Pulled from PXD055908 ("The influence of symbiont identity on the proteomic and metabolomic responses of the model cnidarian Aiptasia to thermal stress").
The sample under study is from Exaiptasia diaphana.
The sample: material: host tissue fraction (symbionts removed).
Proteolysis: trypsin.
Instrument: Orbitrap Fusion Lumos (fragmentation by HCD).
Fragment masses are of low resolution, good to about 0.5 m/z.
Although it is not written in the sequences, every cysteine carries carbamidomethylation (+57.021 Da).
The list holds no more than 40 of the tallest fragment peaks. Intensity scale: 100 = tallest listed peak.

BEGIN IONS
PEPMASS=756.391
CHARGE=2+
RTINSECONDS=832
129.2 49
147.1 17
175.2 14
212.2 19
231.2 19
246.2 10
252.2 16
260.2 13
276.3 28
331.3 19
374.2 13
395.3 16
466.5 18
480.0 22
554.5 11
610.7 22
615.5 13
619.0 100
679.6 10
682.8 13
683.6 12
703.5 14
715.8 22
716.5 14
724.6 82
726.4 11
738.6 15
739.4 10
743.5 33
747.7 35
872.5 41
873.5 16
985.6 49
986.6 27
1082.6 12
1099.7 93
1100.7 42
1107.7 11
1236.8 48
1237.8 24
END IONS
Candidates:
1) M[Oxidation]KHNLEQQIQAR, near certain, 99%
Mods: oxidation on M1 | Elemental formula: C62H106N22O20S | Calculated monoisotopic mass: 1510.7674 Da | Backbone bonds with an ion: 9 of 11 | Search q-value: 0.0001 | Protein: Spectrin alpha chain (A0A913XIN2) | Position in protein: 2244-2255 | Protein's organism: Exaiptasia diaphana | Precursor neutral mass: 1510.767 Da
Annotation: [(175.2, "y1 +R"), (246.2, "y2 +A"), (374.2, "y3 +Q"), (615.5, "y5 +QI"), (743.5, "y6 +Q"), (872.5, "y7 +E"), (985.6, "y8 +L"), (1099.7, "y9 +N"), (1236.8, "y10 +H"), (619.0, "y10++"), (276.3, "b2 +M[Oxidation]K"), (726.4, "y6-NH3"), (1082.6, "y9-NH3"), (395.3, "b3-H2O"), (747.7, "precursor-H2O++"), (873.5, "y7 iso1"), (986.6, "y8 iso1"), (1100.7, "y9 iso1"), (1237.8, "y10 iso1")]